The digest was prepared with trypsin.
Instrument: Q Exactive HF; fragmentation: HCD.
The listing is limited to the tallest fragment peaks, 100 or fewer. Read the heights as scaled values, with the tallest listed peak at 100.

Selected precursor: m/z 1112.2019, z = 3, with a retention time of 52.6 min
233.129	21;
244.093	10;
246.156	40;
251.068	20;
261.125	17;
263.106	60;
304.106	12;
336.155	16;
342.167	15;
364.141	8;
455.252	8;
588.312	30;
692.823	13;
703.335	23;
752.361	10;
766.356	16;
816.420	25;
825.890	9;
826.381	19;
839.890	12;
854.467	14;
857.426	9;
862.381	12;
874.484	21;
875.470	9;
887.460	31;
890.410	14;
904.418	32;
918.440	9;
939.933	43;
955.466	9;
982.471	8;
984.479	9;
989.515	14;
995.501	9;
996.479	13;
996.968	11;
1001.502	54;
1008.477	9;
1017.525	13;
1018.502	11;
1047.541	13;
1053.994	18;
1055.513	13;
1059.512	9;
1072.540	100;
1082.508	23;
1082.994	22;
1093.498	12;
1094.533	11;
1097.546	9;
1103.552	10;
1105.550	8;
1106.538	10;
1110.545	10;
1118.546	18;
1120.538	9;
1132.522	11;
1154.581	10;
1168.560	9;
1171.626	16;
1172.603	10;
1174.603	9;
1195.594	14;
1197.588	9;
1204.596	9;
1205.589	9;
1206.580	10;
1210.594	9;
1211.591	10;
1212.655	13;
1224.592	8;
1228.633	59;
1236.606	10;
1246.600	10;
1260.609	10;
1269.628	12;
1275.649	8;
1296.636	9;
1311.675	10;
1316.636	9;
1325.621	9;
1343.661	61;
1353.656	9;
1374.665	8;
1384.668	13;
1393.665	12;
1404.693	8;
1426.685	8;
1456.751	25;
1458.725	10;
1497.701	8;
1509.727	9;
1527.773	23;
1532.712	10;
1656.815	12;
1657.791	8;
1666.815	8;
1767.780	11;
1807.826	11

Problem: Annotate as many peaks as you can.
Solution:
m/z 246.156: y2
m/z 588.312: y5
m/z 703.335: y6
m/z 816.420: y7
m/z 887.460: y8
m/z 1001.502: y9
m/z 1072.540: y10
m/z 1171.626: y11
m/z 1228.633: y12
m/z 1343.661: y13
m/z 1456.751: y14
m/z 1527.773: y15
m/z 1656.815: y16
m/z 854.467: b8
m/z 1017.525: b9
m/z 1154.581: b10
m/z 1269.628: b11
m/z 692.823: b12(2+)
m/z 766.356: b13(2+)
m/z 839.890: b14(2+)
m/z 1807.826: b15
m/z 904.418: b15(2+)
m/z 939.933: b16(2+)
m/z 996.479: b17(2+)
m/z 1053.994: b18(2+)
m/z 1082.508: b19(2+)
m/z 1224.592: b22(2+)
m/z 1316.636: b24(2+)
m/z 984.479: y9-NH3
m/z 1055.513: y10-NH3
m/z 1210.594: y12-H2O
m/z 1211.591: y12-NH3
m/z 1325.621: y13-H2O
m/z 1532.712: y27-NH3(2+)
m/z 1106.538: precursor-NH3(3+)

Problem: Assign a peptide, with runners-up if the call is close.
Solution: {"VGPETEKIYHDDFFEALDGVANALDNIDAR": "confident"}